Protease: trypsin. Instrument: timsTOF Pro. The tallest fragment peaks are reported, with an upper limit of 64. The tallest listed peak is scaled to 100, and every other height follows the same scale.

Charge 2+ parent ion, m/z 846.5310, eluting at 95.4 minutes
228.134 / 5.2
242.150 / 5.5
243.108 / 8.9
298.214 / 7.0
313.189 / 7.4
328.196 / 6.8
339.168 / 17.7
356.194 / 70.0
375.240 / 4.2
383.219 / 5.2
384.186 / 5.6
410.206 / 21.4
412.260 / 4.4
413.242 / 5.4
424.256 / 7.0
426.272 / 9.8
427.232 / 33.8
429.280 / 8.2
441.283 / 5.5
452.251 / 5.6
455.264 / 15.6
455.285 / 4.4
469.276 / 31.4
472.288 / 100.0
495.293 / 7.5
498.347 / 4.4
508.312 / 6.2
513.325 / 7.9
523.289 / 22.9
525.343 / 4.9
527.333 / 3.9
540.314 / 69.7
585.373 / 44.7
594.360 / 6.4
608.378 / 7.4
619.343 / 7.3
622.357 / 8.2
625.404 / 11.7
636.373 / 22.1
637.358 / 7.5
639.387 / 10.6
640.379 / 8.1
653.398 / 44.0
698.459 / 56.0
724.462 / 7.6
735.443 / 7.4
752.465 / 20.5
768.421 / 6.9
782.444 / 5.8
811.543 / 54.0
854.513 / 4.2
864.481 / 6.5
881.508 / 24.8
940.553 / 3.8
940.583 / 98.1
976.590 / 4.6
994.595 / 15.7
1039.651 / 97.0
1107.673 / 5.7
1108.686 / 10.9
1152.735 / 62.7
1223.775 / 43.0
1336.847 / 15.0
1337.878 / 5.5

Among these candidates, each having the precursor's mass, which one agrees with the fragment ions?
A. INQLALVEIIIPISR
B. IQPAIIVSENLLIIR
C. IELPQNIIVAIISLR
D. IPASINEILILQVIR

Answer: A

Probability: 99%
Fragment assignments: b2 = 228.134, int. QL = 242.150, int. NQ = 243.108, int. LAL = 298.214, int. QLA = 313.189, a3 = 328.196, b3-NH3 = 339.168, b3 = 356.194, int. ALVE = 413.242, int. QLAL = 426.272, int. NQLA = 427.232, a4 = 441.283, b4-NH3 = 452.251, y4-NH3 = 455.264, int. LVEI = 455.285, b4 = 469.276, y4 = 472.288, b5-NH3 = 523.289, b5 = 540.314, y5 = 585.373, a6 = 625.404, b6-NH3 = 636.373, b6 = 653.398, y6 = 698.459, b7-NH3 = 735.443, b7 = 752.465, y7 = 811.543, b8-NH3 = 864.481, b8 = 881.508, y8 = 940.583, b9-H2O = 976.590, b9 = 994.595, y9 = 1039.651, b10 = 1107.673, y10 = 1152.735, y11 = 1223.775, y12 = 1336.847